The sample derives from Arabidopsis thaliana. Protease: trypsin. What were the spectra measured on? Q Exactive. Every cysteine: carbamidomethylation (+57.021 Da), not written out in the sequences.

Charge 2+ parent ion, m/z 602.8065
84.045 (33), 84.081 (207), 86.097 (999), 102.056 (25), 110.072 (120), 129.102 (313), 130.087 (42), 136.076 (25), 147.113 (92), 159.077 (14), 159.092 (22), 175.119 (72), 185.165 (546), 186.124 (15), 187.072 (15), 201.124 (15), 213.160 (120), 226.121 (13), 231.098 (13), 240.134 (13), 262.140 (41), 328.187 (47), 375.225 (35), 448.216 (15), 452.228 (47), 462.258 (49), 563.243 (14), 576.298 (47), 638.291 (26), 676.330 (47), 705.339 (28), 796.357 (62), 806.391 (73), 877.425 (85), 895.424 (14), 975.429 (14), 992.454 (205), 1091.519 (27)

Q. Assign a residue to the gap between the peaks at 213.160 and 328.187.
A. The interval measures 115.027 and matches aspartate (D), residue mass 115.027.

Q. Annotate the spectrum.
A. {"y1": 147.11, "y2": 262.14, "y3": 375.23, "y4": 462.26, "y5": 576.30, "y6": 705.34, "y7": 806.39, "y8": 877.43, "y9": 992.45, "y10": 1091.52, "b2": 213.16, "b3": 328.19, "y1-H2O": 129.10, "y1-NH3": 130.09, "y9-NH3": 975.43, "a2": 185.17, "int(DA-CO)": 159.08, "int(DA)": 187.07, "int(SL)": 201.12, "int(TE)": 231.10, "immonium E-H2O": 84.05, "immonium K-NH3": 84.08, "immonium L/I": 86.10, "immonium E": 102.06}

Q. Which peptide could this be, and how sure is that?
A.
1. IVDATENSLDK, probability 0.99